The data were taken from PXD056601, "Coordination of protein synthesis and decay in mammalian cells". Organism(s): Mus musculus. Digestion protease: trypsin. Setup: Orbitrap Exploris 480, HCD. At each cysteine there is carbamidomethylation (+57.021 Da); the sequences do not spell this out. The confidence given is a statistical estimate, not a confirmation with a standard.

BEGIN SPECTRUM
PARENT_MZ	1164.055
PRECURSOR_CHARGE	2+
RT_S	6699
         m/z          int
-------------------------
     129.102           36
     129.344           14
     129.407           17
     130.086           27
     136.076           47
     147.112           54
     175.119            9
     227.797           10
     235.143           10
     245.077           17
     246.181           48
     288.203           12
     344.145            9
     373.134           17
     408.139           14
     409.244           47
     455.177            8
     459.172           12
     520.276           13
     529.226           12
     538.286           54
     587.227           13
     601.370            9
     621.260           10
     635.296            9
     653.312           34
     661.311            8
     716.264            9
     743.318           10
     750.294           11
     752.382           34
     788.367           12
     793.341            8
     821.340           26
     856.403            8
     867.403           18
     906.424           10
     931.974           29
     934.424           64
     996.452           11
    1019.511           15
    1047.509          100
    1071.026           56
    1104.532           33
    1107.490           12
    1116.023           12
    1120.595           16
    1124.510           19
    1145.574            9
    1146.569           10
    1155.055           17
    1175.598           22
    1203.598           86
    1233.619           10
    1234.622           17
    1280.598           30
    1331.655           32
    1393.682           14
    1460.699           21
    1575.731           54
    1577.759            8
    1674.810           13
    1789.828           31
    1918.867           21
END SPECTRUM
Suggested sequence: ADYDREALLGVQEDVDEYVK [0.99]
Elemental formula: C101H155N25O38
Calculated mass: 2326.0965 Da
Bond coverage: 16 of 19
Protein: Reticulocalbin-2 (Rcn2, Q8BP92)
Position in protein: 40-59
Organism: Mus musculus
Neutral mass: 2326.095 Da
Annotation: y1-H2O = 129.102, y1-NH3 = 130.086, immonium Y = 136.076, y1 = 147.112, int. ED = 245.077, y2 = 246.181, int. EDV = 344.145, int. QED = 373.134, int. DEY = 408.139, y3 = 409.244, int. EDVD = 459.172, y4-H2O = 520.276, y4 = 538.286, b5 = 621.260, y5-H2O = 635.296, y5 = 653.312, y6 = 752.382, b14++ = 788.367, a7 = 793.341, b7 = 821.340, y7 = 867.403, a8 = 906.424, y16++ = 931.974, b8 = 934.424, y8 = 996.452, a9 = 1019.511, b9 = 1047.509, y18++ = 1071.026, b10 = 1104.532, y9-NH3 = 1107.490, y9 = 1124.510, precursor-H2O++ = 1155.055, a11 = 1175.598, b11 = 1203.598, y11 = 1280.598, b12 = 1331.655, y12 = 1393.682, b13 = 1460.699, b14 = 1575.731, b15 = 1674.810, b16 = 1789.828, b17 = 1918.867